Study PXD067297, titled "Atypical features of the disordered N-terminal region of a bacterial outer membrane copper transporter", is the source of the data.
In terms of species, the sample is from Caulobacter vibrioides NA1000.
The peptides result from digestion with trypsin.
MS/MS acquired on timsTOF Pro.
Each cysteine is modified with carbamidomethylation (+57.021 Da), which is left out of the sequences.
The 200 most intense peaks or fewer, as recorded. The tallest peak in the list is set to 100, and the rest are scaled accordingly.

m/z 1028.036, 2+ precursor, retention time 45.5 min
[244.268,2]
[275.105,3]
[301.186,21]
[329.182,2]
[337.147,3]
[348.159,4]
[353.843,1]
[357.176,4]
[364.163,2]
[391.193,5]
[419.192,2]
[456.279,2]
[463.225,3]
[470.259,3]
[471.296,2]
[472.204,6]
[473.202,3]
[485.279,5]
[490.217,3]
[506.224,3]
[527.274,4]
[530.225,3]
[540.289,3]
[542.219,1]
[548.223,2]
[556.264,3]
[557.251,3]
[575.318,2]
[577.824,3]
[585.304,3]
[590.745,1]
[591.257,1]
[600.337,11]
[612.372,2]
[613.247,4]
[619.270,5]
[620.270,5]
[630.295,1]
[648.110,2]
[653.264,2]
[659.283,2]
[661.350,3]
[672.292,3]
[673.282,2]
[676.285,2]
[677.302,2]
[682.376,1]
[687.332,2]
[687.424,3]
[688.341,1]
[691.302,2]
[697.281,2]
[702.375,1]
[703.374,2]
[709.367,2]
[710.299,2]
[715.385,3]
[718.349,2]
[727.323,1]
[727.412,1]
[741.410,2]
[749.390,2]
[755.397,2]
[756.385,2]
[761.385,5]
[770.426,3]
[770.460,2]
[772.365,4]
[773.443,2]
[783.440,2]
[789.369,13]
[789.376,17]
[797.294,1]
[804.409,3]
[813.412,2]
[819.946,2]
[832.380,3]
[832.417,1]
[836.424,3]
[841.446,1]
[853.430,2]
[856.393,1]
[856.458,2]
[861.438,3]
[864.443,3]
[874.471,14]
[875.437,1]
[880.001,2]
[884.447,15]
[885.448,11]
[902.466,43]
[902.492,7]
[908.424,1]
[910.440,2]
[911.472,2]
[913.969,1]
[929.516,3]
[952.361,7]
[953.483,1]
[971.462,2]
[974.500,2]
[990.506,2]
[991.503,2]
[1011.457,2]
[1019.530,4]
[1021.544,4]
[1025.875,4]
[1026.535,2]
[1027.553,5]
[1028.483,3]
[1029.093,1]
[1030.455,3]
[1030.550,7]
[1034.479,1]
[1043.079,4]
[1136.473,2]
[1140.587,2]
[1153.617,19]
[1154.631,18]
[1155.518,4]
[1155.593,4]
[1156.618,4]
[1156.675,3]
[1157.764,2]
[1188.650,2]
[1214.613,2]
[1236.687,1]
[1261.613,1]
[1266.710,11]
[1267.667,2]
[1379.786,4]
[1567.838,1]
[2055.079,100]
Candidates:
#1 FDGVAEGLIPQSAAVEGLPGK, near certain, 99%
Mods: none | Chemical formula: C92H147N23O30 | Calculated monoisotopic mass: 2054.0684 Da | Intensity explained: 50% | Bonds covered: 11 of 20 | Protein match: DUF4139 domain-containing protein (CCNA_01089, A0A0H3C7A5) | Residues: 115-135 | Organism: Caulobacter vibrioides | Residues the ladder does not order: F1-V4, P10-S12, A14-V15, G17-L18, P19-K21
Ion assignments: 301.186: y3 | 329.182: internal-SAAV | 357.176: internal-GVAE | 419.192: b4 | 471.296: y5 | 600.337: y6 | 619.270: b6 | 676.285: b7 | 682.376: y7-NH3 | 761.385: a8 | 770.426: y8 | 783.440: y16(2+) | 789.376: b8 | 874.471: a9 | 884.447: b9-H2O | 885.448: b9-H2O M+1 | 902.466: b9 | 911.472: y10-NH3 | 1019.530: p-NH3(2+) | 1153.617: y12 | 1214.613: b12 | 1266.710: y13 | 1379.786: y14 | 2055.079: p